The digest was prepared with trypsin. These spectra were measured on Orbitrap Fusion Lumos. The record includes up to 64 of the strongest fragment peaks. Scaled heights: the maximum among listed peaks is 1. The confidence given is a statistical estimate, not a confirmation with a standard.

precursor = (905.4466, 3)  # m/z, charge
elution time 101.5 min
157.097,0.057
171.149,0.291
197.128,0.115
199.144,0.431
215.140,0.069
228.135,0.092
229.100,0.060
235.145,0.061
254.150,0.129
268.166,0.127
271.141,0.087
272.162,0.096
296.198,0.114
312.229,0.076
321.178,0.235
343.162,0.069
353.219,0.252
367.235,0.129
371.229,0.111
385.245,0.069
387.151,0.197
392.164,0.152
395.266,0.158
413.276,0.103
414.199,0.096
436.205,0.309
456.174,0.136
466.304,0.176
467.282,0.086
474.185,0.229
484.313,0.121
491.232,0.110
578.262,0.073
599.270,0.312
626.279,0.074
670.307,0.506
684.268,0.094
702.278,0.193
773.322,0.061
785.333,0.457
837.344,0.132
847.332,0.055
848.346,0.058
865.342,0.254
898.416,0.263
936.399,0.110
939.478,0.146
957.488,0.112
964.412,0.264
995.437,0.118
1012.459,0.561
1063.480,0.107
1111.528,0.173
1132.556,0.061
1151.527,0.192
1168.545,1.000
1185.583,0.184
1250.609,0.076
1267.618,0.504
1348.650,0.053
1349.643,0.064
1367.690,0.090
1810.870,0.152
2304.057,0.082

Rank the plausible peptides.
1. VVITAPSSDSPMYVVGVNLDAYDSSK (99%)

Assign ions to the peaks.
157.10 (int. VG), 171.15 (a2), 197.13 (int. IT-H2O), 199.14 (b2), 215.14 (int. IT), 228.14 (int. NL), 229.10 (int. PM), 271.14 (int. GVN), 312.23 (b3), 321.18 (y3), 343.16 (int. NLD), 385.25 (int. VITA), 387.15 (int. PSSD), 392.16 (int. PMY), 395.27 (b4-H2O), 413.28 (b4), 414.20 (int. NLDA), 436.21 (y4), 466.30 (b5-H2O), 474.19 (int. PSSDS), 484.31 (b5), 491.23 (int. PMYV), 599.27 (y5), 670.31 (y6), 785.33 (y7), 898.42 (y8), 939.48 (b10-H2O), 957.49 (b10), 995.44 (y9-NH3), 1012.46 (y9), 1111.53 (y10), 1151.53 (y22^2), 1168.55 (y11), 1185.58 (b12), 1267.62 (y12), 1348.65 (b13), 1349.64 (b13 M+1)

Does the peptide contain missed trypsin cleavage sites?
None.

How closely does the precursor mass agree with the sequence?
The calculated value is m/z 905.4458, and the resulting error is +0.8 ppm.